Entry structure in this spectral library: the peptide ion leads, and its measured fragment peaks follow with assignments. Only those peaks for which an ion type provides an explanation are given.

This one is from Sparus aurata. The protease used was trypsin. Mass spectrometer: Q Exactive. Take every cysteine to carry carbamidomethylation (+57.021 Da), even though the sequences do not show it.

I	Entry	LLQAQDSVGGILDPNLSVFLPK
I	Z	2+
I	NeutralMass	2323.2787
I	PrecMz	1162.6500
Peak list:
199.179 ... 13 = a2,
200.102 ... 16 = int. QA,
212.102 ... 15 = int. PN,
226.154 ... 8 = y2-H2O,
227.174 ... 17 = b2,
242.148 ... 14 = int. LQ,
244.164 ... 56 = y2,
313.185 ... 12 = int. LQA,
315.128 ... 6 = int. AQD,
325.185 ... 16 = int. PNL,
328.160 ... 13 = int. QAQ,
355.232 ... 36 = b3,
357.248 ... 13 = y3,
412.217 ... 8 = int. PNLS,
426.269 ... 19 = b4,
441.243 ... 7 = int. LQAQ,
443.186 ... 13 = int. QAQD,
504.315 ... 22 = y4,
511.286 ... 6 = int. PNLSV,
554.328 ... 10 = b5,
603.383 ... 8 = y5,
658.354 ... 13 = int. PNLSVF,
669.353 ... 10 = b6,
690.416 ... 15 = y6,
738.372 ... 8 = b7-H2O,
756.384 ... 6 = b7,
837.442 ... 8 = b8-H2O,
855.452 ... 6 = b8,
969.494 ... 7 = b10,
1014.593 ... 100 = y9,
1082.577 ... 7 = b11,
1129.620 ... 24 = y10,
1242.703 ... 32 = y11,
1355.787 ... 8 = y12,
1412.806 ... 19 = y13,
1469.828 ... 65 = y14,
1568.898 ... 12 = y15,
1655.929 ... 14 = y16,
1770.954 ... 14 = y17,
1970.049 ... 5 = y19
Probability correct: 99%